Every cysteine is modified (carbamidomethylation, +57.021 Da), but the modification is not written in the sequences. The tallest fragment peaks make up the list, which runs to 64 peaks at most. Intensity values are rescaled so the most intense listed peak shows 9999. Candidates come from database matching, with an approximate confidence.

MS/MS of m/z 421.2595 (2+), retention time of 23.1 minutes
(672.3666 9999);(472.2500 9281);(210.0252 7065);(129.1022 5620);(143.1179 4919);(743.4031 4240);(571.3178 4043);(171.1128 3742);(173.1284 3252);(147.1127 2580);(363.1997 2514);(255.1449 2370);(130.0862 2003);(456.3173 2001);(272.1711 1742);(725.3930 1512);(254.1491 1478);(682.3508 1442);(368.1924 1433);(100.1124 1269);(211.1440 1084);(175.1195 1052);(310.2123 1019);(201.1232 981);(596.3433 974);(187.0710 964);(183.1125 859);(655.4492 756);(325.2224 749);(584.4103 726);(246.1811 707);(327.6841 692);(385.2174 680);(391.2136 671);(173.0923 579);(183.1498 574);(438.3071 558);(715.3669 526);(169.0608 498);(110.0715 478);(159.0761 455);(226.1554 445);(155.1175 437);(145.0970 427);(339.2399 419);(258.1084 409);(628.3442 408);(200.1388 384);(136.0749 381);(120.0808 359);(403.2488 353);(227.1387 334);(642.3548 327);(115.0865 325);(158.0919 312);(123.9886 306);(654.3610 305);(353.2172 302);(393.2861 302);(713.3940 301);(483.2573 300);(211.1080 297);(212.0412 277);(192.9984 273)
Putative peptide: (fo)-TGAKLPVK 0.40
What each peak is:
(672.3666 9999) "unknown";(472.2500 9281) "unknown";(210.0252 7065) "unknown";(129.1022 5620) "y1-H2O";(143.1179 4919) "unknown";(743.4031 4240) "unknown";(571.3178 4043) "unknown";(171.1128 3742) "unknown";(173.1284 3252) "unknown";(147.1127 2580) "y1";(363.1997 2514) "unknown";(255.1449 2370) "unknown";(130.0862 2003) "y1-NH3";(456.3173 2001) "y4";(272.1711 1742) "unknown";(725.3930 1512) "unknown";(254.1491 1478) "unknown";(682.3508 1442) "unknown";(368.1924 1433) "b4-H2O";(100.1124 1269) "unknown";(211.1440 1084) "unknown";(175.1195 1052) "unknown";(310.2123 1019) "unknown";(201.1232 981) "unknown";(596.3433 974) "b6";(187.0710 964) "b2";(183.1125 859) "unknown";(655.4492 756) "y6";(325.2224 749) "y3-H2O";(584.4103 726) "y5";(246.1811 707) "y2";(327.6841 692) "unknown";(385.2174 680) "unknown";(391.2136 671) "unknown";(173.0923 579) "unknown";(183.1498 574) "unknown";(438.3071 558) "y4-H2O";(715.3669 526) "unknown";(169.0608 498) "b2-H2O";(110.0715 478) "unknown";(159.0761 455) "a2";(226.1554 445) "unknown";(155.1175 437) "unknown";(145.0970 427) "unknown";(339.2399 419) "unknown";(258.1084 409) "b3";(628.3442 408) "unknown";(200.1388 384) "unknown";(136.0749 381) "unknown";(120.0808 359) "unknown";(403.2488 353) "unknown";(227.1387 334) "unknown";(642.3548 327) "unknown";(115.0865 325) "unknown";(158.0919 312) "unknown";(123.9886 306) "unknown";(654.3610 305) "unknown";(353.2172 302) "unknown";(393.2861 302) "unknown";(713.3940 301) "unknown";(483.2573 300) "unknown";(211.1080 297) "unknown";(212.0412 277) "unknown";(192.9984 273) "unknown"

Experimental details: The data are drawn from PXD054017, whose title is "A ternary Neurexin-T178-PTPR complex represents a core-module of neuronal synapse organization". The study's record names Mus musculus and Rattus norvegicus. Proteins were cut into peptides with trypsin.